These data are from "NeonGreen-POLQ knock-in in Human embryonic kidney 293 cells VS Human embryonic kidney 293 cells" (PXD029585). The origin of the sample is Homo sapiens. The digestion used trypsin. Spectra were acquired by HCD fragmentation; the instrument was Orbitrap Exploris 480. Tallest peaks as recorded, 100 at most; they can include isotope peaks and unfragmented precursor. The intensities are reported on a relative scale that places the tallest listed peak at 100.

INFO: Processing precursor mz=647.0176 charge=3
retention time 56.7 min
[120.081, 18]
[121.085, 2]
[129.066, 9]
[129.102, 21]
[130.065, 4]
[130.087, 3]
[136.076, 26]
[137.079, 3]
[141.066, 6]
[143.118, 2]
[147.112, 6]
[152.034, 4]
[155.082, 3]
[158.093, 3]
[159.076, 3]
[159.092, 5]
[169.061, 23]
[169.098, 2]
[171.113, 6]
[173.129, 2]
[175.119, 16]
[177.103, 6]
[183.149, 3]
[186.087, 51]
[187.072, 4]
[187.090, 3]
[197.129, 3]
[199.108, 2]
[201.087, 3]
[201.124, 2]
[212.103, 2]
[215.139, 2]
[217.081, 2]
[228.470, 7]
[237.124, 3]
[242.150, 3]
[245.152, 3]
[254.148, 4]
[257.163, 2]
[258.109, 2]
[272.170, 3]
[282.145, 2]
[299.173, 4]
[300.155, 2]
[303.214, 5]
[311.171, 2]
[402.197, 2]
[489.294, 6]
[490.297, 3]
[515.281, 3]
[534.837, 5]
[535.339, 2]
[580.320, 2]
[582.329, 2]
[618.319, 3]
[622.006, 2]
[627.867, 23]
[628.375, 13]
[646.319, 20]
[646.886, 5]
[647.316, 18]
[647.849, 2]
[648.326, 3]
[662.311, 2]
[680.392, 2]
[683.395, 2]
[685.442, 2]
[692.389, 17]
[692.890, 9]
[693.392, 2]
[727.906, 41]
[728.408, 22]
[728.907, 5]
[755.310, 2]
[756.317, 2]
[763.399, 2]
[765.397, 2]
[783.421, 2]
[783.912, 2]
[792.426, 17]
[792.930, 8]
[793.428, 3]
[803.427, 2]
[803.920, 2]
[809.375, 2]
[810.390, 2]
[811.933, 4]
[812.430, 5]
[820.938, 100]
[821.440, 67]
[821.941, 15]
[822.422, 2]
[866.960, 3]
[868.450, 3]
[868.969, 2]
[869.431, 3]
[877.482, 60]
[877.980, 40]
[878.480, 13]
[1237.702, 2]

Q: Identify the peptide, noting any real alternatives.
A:
- GQLGEAEGENLRLQGLVR	99%

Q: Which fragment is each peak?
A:
- LG-28 internal, 143.118
- a2, 158.093
- GE-28 internal, 159.076
- b2-17, 169.061
- LG internal, 171.113
- y1, 175.119
- b2, 186.087
- GE internal, 187.072
- b2 M+1, 187.090
- EA internal, 201.087
- QL internal, 242.150
- y2-17, 257.163
- GEA internal, 258.109
- b3-17, 282.145
- b3, 299.173
- LGE internal, 300.155
- y9(2+), 534.837
- y9(2+) M+1, 535.339
- y11(2+), 627.867
- y6, 685.442
- y12(2+), 692.389
- y12(2+) M+1, 692.890
- y12(2+) M+2, 693.392
- y13(2+), 727.906
- y13(2+) M+1, 728.408
- y13(2+) M+2, 728.907
- y14-18(2+), 783.421
- y14-17(2+), 783.912
- y14(2+), 792.426
- y14(2+) M+1, 792.930
- y14(2+) M+2, 793.428
- y15-18(2+), 811.933
- y15-17(2+), 812.430
- y15(2+), 820.938
- y15(2+) M+1, 821.440
- y15(2+) M+2, 821.941
- y16-17(2+), 868.969
- y16(2+), 877.482
- y16(2+) M+1, 877.980
- y16(2+) M+2, 878.480
- y11-17, 1237.702